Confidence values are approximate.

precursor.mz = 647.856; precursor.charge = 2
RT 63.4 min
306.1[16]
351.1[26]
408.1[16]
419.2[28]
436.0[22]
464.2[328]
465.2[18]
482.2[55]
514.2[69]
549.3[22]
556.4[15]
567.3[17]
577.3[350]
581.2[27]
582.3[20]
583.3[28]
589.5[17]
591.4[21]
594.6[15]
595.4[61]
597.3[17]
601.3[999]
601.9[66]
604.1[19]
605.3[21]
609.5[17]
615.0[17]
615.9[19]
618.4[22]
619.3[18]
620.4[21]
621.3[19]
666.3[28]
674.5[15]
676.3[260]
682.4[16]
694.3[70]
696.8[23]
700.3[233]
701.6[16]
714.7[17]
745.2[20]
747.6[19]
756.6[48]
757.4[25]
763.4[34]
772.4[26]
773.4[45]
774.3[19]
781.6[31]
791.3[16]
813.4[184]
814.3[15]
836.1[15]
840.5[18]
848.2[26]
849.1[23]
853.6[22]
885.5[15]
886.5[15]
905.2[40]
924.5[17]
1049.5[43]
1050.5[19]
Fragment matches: 351.1 is y3 | 464.2 is b4-18 | 482.2 is b4 | 514.2 is y4 | 577.3 is b5-18 | 595.4 is b5 | 601.3 is y5 | 676.3 is b6-18 | 694.3 is b6 | 700.3 is y6 | 763.4 is b7-18 | 813.4 is y7 | 814.3 is y7 M+1
Candidates: {"EKLE[Dehydrated]LVSYFGK": "70%", "E[Dehydrated]KLELVSYFGK": "15%"}
Organism: Mus musculus; Measured neutral mass: 1293.697 Da

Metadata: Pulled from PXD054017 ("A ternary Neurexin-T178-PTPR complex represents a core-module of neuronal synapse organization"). Species listed for the study: Mus musculus and Rattus norvegicus. Multi-epitope affinity purifications with many antibodies against synaptic proteins, using solubilized mouse brain membranes, were analysed by label-free MS to map trans-synaptic protein networks; IgG and target-knockout APs serve as negative controls. Knockdown of the tetraspanin T178B in cultured neurons tested its role in the Neurexin-T178-PTPR core module. Recorded for this sample: material: brain membrane fraction; treatment: affinity purification with anti-TAFA1; method: Orbitrap Elite, CID top10. The digest was prepared with trypsin. Fragment ions were generated by CID. Fragment tolerance: 0.5 m/z.